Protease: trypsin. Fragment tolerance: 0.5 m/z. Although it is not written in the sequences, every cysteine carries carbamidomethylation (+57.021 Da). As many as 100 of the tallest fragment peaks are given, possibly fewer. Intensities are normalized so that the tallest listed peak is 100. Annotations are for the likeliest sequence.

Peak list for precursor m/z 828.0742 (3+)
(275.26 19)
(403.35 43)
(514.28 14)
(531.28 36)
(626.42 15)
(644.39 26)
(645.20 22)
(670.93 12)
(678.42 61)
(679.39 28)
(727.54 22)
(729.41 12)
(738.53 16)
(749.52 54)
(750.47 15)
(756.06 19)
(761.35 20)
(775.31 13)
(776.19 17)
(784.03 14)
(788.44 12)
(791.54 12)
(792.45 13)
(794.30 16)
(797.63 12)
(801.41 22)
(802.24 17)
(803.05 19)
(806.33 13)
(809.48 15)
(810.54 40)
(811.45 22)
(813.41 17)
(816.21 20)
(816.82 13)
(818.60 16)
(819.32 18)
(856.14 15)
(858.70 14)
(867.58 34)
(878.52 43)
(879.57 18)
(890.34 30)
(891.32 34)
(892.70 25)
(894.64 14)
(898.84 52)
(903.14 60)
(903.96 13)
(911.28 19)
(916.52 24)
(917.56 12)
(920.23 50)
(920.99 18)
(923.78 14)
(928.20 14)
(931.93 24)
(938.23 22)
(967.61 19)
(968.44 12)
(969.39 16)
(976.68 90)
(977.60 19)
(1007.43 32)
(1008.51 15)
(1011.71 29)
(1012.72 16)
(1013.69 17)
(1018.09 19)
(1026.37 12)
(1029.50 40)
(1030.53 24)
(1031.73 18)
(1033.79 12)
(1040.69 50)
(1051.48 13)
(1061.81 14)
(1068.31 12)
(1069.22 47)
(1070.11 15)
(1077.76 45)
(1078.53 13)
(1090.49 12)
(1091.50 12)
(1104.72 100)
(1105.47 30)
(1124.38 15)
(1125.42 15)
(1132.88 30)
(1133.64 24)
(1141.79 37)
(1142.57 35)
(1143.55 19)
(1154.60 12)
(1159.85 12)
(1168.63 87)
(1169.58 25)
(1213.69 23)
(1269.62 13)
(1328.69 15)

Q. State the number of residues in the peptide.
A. Its length is 24 residues.

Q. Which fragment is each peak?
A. {"275.26": "y3 +GAK", "403.35": "y5 +GA", "678.42": "y7 +FQ", "749.52": "y8 +A", "878.52": "y9 +E", "1007.43": "y10 +E", "1154.60": "y11 +F", "1269.62": "y12 +D", "670.93": "y13^2 +A", "727.54": "y14^2 +L", "784.03": "y15^2 +I", "891.32": "y17^2 +SQ", "920.23": "y18^2 +G", "1077.76": "y21^2 +SDL", "1141.79": "y22^2 +Q", "644.39": "b6", "788.44": "b8 +GS", "916.52": "b9 +Q", "1029.50": "b10 +I", "1213.69": "b12 +LA", "1328.69": "b13 +D", "738.53": "b14^2 +F", "803.05": "b15^2 +E", "867.58": "b16^2 +E", "903.14": "b17^2 +A", "1040.69": "b19^2 +FQ", "1069.22": "b20^2 +G", "1104.72": "b21^2 +A", "1168.63": "b23^2 +GA", "514.28": "b5-NH3 or y6-NH3", "531.28": "y6 or b5", "626.42": "b6-H2O or y12-H2O^2", "976.68": "y19^2 or b18^2", "679.39": "y7 isotope", "750.47": "y8 isotope", "879.57": "y9 isotope", "917.56": "b9 isotope", "1008.51": "y10 isotope", "1030.53": "b10 isotope"}

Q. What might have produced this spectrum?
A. SIQSDLGSQILADFEEAFQGAGAK, probability 99%